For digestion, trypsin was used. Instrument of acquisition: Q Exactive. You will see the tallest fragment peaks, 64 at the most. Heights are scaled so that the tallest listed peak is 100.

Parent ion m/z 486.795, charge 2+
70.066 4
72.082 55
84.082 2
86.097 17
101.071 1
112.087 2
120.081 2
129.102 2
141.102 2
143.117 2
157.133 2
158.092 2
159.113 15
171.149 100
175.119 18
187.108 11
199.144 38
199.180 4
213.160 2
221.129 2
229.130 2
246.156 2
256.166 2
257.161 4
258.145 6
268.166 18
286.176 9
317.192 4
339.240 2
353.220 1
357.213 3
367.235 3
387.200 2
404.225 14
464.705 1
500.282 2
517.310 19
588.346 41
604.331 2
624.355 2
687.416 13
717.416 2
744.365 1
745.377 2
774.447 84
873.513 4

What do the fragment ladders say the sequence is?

Precursor m/z = 486.795, charge = 2+, neutral mass = 971.575 Da.

The y-ion series, read from the C-terminus, with a start of 19.018 (water plus a proton):
y1 175.119: +156.101 = R
y2 246.156: +71.037 = A
y3 317.192: +71.036 = A
y4 404.225: +87.033 = S
y5 517.310: +113.085 = L/I
y6 588.346: +71.036 = A
y7 687.416: +99.070 = V
y8 774.447: +87.031 = S
y9 873.513: +99.066 = V
The gap from the last y ion to the whole peptide (MH+) is 99.07, which corresponds to V

b-ion series, N-terminus onward, starting at 1.007 (a proton):
b2 199.144: +198.137 = possibly V + V
b3 286.176: +87.032 = S

The peptide comes out as VVSVALSAAR, calculated mass 971.576 Da. The steps do not tell L from I, so the letters chosen there are not shown by the ladders.

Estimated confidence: 0.99
Assigned peaks:
mz,ion
72.082,imm. V
86.097,imm. L/I
112.087,imm. R-NH3
158.092,y1-NH3+
159.113,internal VS-CO
171.149,a2+
175.119,y1+
187.108,internal VS
199.144,b2+
229.130,y2-NH3+
246.156,y2+
258.145,internal SVA
268.166,b3-H2O+
286.176,b3+
317.192,y3+
357.213,internal VSVA
367.235,b4-H2O+
387.200,y4-NH3+
404.225,y4+
500.282,y5-NH3+
517.310,y5+
588.346,y6+
687.416,y7+
774.447,y8+
873.513,y9+